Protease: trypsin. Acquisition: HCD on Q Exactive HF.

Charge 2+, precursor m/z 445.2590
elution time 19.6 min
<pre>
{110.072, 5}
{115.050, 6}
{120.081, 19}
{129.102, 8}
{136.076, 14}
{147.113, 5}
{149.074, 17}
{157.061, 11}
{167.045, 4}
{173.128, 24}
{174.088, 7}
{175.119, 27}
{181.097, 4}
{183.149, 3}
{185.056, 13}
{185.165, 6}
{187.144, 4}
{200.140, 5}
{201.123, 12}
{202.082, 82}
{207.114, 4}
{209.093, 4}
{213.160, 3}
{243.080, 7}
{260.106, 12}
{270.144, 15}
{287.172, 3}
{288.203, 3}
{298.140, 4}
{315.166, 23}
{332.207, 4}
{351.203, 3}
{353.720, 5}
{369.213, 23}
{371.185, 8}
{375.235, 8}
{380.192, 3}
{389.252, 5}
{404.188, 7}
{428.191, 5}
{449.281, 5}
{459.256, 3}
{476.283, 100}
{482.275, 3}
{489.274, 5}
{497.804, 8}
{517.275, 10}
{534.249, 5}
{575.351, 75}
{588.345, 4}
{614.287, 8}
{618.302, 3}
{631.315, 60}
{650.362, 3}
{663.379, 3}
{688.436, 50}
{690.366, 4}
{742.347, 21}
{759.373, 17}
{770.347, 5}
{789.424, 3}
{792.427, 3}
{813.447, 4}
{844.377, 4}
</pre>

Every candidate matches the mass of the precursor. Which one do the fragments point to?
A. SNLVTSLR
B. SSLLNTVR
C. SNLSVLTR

A (SNLVTSLR).

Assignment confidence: confident, 99%
What each peak is: {"y4+": 476.283, "b2+": 202.082, "y5+": 575.351, "y6+": 688.436, "y1+": 175.119, "internal-VT-CO": 173.128, "b3+": 315.166, "b2-NH3+": 185.056, "internal-VT": 201.123, "y3+": 375.235, "a2+": 174.088, "internal-LV-CO": 185.165, "b3-NH3+": 298.140, "a3+": 287.172, "internal-LV": 213.160, "y4-NH3+": 459.256, "y2+": 288.203}